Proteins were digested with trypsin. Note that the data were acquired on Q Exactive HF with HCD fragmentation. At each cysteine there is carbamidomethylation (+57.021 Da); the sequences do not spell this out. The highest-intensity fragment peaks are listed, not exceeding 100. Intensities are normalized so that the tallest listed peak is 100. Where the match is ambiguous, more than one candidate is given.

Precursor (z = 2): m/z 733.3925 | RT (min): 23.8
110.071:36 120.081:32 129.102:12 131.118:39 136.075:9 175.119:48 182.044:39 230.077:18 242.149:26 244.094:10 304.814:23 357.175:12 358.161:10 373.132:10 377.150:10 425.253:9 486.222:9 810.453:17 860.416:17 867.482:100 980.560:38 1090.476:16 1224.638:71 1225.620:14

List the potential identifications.
LQDELGGQTVLHR
P(correct): 99%

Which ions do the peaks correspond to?
110.071 imm H | 175.119 y_1 | 242.149 b_2 | 244.094 int(QD) | 357.175 b_3 | 358.161 int(DEL) | 373.132 int(QDE) | 486.222 b_4 | 810.453 y_7 | 867.482 y_8 | 980.560 y_9 | 1224.638 y_11